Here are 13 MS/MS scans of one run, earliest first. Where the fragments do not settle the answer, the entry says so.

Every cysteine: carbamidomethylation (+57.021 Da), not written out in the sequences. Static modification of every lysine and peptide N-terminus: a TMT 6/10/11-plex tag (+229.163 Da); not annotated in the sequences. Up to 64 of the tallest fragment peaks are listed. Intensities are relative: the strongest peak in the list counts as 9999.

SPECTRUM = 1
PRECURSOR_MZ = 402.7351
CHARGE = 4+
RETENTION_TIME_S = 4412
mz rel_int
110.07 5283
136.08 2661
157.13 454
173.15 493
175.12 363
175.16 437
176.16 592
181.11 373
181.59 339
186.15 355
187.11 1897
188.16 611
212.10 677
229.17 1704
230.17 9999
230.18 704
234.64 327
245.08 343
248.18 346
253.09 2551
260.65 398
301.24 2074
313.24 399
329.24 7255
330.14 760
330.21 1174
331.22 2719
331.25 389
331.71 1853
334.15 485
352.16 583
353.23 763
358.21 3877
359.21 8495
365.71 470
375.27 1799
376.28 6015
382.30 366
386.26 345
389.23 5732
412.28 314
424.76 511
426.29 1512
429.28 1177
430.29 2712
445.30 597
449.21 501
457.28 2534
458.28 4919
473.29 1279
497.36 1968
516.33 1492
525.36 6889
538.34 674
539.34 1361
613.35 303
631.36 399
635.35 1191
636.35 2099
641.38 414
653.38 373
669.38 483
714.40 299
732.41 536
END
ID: VPVHDVTDAS(-h2o)K (0.90)
Peak annotations:
cleaved tag: 230.17
b1: 329.24
b3: 525.36
y1: 376.28
b5^2: 389.23
imm H: 110.07
a1: 301.24
a3: 497.36
b4^2: 331.71
b2: 426.29
y3: 516.33
y2: 445.30
internal VHD: 352.16
y5: 732.41
internal PVHD: 449.21
y4: 631.36
y4-H2O: 613.35
y5-H2O: 714.40

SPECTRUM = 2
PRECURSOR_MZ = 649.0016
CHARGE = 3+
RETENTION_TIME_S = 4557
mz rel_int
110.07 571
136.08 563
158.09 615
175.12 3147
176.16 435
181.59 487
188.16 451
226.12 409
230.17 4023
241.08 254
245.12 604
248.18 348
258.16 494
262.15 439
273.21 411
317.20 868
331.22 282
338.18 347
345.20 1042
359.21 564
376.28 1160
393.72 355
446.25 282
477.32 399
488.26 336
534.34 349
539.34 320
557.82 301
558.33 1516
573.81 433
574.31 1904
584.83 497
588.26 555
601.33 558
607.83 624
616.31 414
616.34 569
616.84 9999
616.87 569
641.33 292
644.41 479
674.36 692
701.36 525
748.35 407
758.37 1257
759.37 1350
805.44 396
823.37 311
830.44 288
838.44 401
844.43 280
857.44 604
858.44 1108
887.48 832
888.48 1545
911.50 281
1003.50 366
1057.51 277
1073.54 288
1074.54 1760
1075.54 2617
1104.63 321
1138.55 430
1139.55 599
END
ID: EEQVEVDREPTLDR selected as M+1 (0.75)
Peak annotations:
cleaved tag: 230.17
y1: 175.12
y1-NH3: 158.09
b1: 359.21
y5: 601.33
b3: 616.31
b2: 488.26
a1: 331.22
b5: 844.43

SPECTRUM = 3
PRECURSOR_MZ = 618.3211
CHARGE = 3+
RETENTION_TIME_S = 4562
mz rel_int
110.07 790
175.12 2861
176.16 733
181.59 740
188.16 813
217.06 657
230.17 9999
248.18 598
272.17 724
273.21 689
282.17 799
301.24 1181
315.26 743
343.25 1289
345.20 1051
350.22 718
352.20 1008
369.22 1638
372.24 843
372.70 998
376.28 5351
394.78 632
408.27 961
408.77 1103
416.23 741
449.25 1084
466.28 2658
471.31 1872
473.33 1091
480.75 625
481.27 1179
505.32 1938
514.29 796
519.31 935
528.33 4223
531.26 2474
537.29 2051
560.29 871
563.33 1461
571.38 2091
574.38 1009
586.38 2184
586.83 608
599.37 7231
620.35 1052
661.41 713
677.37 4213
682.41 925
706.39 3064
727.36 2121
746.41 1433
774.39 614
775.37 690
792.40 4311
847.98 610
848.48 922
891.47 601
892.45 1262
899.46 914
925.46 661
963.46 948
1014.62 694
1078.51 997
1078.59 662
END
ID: LQGAM(ox)CGVNGGPPPPR (0.90)
Peak annotations:
cleaved tag: 230.17
b4: 599.37
b3: 528.33
y7: 677.37
y1: 175.12
y4: 466.28
a4: 571.38
b2: 471.31
y3: 369.22
y5: 563.33
b5: 746.41
b1: 343.25
y4-NH3: 449.25
y6: 620.35
y3-NH3: 352.20
b7: 963.46
b5-CH4SO: 682.41
b7-CH4SO: 899.46
y5^2: 282.17
a1: 315.26
y2: 272.17
y8-NH3: 774.39

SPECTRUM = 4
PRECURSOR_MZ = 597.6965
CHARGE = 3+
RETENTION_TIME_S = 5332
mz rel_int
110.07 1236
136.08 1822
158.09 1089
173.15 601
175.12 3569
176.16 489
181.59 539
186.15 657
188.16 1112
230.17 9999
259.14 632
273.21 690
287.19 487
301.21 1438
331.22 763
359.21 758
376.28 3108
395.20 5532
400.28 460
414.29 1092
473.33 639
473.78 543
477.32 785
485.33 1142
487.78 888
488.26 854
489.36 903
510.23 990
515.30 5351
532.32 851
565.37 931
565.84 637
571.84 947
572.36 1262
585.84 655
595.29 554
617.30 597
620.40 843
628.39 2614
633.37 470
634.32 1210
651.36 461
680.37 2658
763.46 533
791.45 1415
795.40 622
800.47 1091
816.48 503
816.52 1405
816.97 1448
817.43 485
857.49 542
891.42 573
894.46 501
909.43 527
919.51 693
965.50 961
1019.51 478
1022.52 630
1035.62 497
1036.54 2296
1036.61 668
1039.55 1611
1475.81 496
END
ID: EEEKPVMLK selected as M+1 (0.90)
Peak annotations:
cleaved tag: 230.17
y1: 376.28
y5: 816.52
y2: 489.36
b4^2: 487.78
b2: 488.26
y3: 620.40
a1: 331.22
b1: 359.21
b6^2: 585.84
b3: 617.30
b7^2: 651.36

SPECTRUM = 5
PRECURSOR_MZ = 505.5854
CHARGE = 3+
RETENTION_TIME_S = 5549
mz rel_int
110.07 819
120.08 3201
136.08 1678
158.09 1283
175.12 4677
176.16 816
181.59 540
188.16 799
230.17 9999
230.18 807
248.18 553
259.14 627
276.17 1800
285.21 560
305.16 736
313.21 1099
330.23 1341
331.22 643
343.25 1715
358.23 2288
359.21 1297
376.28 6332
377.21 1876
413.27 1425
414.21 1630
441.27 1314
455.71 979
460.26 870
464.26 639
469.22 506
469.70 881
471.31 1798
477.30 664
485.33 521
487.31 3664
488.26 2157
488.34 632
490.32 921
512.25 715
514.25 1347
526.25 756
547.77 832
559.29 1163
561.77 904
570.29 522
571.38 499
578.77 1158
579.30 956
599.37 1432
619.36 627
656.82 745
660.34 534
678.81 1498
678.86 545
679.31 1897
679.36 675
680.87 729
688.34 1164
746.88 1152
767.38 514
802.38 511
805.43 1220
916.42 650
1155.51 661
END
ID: none found

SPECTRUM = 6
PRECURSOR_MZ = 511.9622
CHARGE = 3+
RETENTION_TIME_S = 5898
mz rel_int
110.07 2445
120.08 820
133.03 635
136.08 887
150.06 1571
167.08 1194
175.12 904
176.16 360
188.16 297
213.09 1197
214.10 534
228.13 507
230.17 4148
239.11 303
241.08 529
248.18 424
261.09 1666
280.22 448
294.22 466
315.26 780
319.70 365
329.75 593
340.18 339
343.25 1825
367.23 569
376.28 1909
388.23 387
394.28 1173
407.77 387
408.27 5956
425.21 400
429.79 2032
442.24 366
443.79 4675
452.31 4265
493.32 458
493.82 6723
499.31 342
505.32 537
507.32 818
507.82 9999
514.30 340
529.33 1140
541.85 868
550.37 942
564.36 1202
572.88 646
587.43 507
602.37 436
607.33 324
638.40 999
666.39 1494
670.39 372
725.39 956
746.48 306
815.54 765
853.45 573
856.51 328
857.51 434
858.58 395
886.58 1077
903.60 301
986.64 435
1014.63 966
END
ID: KVEAQLQEM (0.98)
Peak annotations:
b5^2: 507.82
b3^2: 408.27
b4^2: 443.79
cleaved tag: 230.17
y2-H2O: 261.09
y1: 150.06
b6^2: 564.36
b4: 886.58
b5: 1014.63
b3: 815.54
b1: 587.43
b1^2: 294.22
a5: 986.64
a4: 858.58
b5-NH3^2: 499.31

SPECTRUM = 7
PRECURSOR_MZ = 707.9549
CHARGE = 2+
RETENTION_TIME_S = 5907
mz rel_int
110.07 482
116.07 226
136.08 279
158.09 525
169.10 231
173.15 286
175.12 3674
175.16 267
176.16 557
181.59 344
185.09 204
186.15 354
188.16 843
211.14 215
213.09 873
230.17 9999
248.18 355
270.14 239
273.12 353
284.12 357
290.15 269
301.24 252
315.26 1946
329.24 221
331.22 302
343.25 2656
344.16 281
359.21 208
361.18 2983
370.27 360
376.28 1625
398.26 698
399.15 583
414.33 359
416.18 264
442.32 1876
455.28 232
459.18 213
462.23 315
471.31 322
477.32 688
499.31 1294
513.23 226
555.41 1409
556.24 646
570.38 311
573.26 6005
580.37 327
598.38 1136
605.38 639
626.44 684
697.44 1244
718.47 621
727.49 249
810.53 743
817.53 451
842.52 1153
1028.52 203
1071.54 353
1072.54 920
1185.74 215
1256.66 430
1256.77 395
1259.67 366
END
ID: PATVVLQTK (0.99)
Peak annotations:
cleaved tag: 230.17
y1: 376.28
b3: 499.31
b5: 697.44
b4: 598.38
b6: 810.53
b2: 398.26
y2: 477.32
y3: 605.38
y4: 718.47
y5: 817.53
a2: 370.27
b4-H2O: 580.37
a3: 471.31
a4: 570.38

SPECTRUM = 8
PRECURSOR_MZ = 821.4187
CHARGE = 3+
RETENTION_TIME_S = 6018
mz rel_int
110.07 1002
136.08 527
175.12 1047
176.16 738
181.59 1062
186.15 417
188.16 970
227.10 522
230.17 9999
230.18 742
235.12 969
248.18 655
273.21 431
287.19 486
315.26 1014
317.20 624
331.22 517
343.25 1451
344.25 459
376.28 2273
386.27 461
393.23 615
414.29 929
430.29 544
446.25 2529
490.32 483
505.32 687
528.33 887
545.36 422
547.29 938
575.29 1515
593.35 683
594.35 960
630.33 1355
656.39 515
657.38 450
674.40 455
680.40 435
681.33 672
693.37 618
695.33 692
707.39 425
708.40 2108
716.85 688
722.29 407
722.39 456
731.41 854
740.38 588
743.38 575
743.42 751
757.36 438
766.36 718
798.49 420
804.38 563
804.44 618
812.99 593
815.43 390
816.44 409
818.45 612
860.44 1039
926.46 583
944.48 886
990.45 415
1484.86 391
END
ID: no reliable match

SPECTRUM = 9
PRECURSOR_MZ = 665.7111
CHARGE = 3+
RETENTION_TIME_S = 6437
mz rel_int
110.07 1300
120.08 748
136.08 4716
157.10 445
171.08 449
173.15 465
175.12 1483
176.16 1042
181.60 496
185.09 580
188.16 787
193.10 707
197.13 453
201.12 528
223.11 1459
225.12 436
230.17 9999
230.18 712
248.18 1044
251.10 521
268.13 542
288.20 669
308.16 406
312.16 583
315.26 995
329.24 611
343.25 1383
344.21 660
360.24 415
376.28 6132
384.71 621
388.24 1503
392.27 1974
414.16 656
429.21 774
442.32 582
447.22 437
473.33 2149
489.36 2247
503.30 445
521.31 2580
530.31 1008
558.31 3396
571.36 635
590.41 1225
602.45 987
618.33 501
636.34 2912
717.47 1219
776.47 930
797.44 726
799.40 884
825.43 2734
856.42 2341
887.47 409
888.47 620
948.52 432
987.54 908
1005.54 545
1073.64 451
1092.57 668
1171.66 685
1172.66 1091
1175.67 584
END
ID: GTP(ox)GPP(ox)GPP(ox)GSVDLLK (0.70)
Peak annotations:
cleaved tag: 230.17
y1: 376.28
b4: 558.31
b7: 825.43
y2: 489.36
b2: 388.24
y4: 717.47
a4: 530.31
y3: 602.45
a7: 797.44
internal P(ox)GP: 268.13
y8: 1073.64
a2: 360.24

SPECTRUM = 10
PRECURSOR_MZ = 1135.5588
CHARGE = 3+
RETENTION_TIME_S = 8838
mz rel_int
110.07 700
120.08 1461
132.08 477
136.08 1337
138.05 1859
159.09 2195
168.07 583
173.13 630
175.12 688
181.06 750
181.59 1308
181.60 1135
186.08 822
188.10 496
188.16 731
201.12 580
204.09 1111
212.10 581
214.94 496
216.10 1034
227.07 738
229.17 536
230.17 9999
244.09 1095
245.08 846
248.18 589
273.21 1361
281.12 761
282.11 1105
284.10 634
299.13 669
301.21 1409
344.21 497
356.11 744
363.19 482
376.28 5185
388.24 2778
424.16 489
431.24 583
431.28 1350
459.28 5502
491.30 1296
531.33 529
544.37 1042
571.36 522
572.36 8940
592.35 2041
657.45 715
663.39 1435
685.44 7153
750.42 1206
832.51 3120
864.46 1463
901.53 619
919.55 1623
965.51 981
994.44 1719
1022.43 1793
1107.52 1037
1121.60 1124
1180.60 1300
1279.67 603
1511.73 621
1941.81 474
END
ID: ASALLFSSDEEDQWNTTVSQTNSATDK selected as M+1 (0.98)
Peak annotations:
cleaved tag: 230.17
b4: 572.36
b5: 685.44
b3: 459.28
y1: 376.28
b6: 832.51
b2: 388.24
imm W: 159.09
y3: 592.35
b7: 919.55
y6: 864.46
imm F: 120.08
y4: 663.39
b1: 301.21
a1: 273.21
a3: 431.28
y9: 1180.60
y2: 491.30
y5: 750.42
b9: 1121.60
internal DQ: 244.09
a4: 544.37
internal NT: 216.10
y7: 965.51
internal DE: 245.08
internal DE-H2O: 227.07
a5: 657.45
internal TV-CO: 173.13
b7-H2O: 901.53
y10: 1279.67
internal TV: 201.12
internal NT-CO: 188.10

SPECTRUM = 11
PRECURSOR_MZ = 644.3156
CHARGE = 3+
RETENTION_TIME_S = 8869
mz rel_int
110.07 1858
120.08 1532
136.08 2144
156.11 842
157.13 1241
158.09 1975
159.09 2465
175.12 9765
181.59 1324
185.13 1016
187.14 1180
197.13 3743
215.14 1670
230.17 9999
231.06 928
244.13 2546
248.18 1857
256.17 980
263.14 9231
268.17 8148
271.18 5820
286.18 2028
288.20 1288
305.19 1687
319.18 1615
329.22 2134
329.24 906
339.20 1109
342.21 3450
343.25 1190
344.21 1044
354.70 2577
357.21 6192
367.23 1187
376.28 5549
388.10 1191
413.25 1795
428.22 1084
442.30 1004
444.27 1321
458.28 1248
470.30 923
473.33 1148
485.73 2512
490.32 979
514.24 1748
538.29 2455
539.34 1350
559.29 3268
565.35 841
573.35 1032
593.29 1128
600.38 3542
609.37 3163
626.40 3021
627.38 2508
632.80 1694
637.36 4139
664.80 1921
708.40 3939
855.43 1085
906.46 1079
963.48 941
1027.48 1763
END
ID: HGGGVAM(ox)DGWDVQIPF (0.99)
Peak annotations:
cleaved tag: 230.17
y2: 263.14
b5: 637.36
b6: 708.40
a5: 609.37
b6^2: 354.70
b8^2: 485.73
imm W: 159.09
b4: 538.29
b11^2: 664.80
imm H: 110.07
b9: 1027.48
b9^2: 514.24
b5^2: 319.18
imm F: 120.08
b1: 367.23
internal QIP: 339.20
b7: 855.43
b7^2: 428.22
b8-CH4SO: 906.46
b9-CH4SO: 963.48

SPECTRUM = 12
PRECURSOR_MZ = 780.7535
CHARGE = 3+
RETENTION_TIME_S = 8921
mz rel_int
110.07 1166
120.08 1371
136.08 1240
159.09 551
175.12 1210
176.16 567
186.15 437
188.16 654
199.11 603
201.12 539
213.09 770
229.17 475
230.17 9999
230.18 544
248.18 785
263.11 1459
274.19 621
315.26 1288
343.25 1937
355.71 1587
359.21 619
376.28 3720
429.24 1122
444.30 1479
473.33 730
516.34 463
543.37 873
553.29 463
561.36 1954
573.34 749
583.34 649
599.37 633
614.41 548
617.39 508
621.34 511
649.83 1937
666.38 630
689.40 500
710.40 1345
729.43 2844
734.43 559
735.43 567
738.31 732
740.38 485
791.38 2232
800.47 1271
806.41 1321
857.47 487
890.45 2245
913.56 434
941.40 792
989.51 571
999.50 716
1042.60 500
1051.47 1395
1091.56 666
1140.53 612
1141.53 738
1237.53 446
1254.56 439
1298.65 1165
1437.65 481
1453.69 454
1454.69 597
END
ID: LTVADALEPVQFEDGQK and a sodium ion in place of a proton (+21.982 Da), position not fixed by the fragments (0.90)
Peak annotations:
cleaved tag: 230.17
y1: 376.28
b5: 729.43
y14-H2O^2: 890.45
y3: 561.36
b1: 343.25
y9^2: 649.83
b2: 444.30
imm F: 120.08
y12^2: 806.41
a1: 315.26
b6: 800.47
y9: 1298.65
b3: 543.37
internal PVQFE(na)D: 738.31
y16^2: 999.50
b4: 614.41
b8: 1042.60
b7: 913.56

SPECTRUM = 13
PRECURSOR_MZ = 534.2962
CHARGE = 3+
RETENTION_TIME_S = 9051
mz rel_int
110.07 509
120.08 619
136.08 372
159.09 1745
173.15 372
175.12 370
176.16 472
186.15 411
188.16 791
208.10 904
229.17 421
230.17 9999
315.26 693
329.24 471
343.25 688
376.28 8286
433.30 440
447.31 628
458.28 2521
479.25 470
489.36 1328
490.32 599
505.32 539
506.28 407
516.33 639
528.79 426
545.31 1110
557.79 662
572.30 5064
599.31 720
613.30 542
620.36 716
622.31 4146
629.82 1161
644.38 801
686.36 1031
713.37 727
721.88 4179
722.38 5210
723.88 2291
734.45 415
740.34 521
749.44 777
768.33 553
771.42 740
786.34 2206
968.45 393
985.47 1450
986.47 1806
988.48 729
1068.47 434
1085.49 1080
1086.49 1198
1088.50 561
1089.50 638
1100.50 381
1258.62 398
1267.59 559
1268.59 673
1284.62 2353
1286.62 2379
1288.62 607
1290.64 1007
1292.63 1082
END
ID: IDSVWPFEK and a sodium ion in place of a proton (+21.982 Da), position not fixed by the fragments (0.90)
Peak annotations:
cleaved tag: 230.17
y1: 376.28
y7^2: 572.30
b2: 458.28
imm W: 159.09
y8^2: 629.82
b3: 545.31
b4: 644.38
y4: 771.42
a1: 315.26
b1: 343.25
imm F: 120.08
y5^2: 479.25
y6^2: 528.79
y8: 1258.62

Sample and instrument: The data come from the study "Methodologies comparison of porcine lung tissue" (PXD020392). Sample source (organism): Sus scrofa domesticus. The study compares lung proteomes of control pigs and pigs that breathed hydrogen sulfide, using this as a test case for MS2, SPS-MS3 and real-time-search MS3 acquisition of TMT-labelled peptides. All conditions are pooled in one TMT 11-plex, so each run holds a mix of control and H2S samples and differs only in acquisition method. Sample conditions: material: lung tissue; tmt mix: control and hydrogen sulfide inhalation lung samples; fraction: fraction 4. For digestion, trypsin was used. Acquisition details: instrument Orbitrap Fusion Lumos, fragmentation HCD.